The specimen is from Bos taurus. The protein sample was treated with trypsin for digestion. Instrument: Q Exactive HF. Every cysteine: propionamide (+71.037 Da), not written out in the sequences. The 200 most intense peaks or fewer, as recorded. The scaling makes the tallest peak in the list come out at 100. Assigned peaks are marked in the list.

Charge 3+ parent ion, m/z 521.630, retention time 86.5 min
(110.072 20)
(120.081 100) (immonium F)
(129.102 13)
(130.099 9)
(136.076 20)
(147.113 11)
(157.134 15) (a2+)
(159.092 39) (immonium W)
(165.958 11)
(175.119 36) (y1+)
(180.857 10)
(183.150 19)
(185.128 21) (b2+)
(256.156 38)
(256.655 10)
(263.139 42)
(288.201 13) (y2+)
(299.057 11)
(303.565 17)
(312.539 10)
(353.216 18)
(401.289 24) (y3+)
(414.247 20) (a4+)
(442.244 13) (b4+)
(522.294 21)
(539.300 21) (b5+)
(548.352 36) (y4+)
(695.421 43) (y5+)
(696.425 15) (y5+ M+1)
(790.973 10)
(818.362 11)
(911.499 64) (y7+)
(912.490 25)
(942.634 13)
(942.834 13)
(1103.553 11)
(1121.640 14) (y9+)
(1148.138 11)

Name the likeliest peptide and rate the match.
{"IAAWPISEFFLIR": "99%"}

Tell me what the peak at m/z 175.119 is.
The peak at m/z 175.119 comes from y1+, that is, the last residue (R), charge 1+.

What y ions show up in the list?
y1, y2, y3, y4, y5, y7 and y9.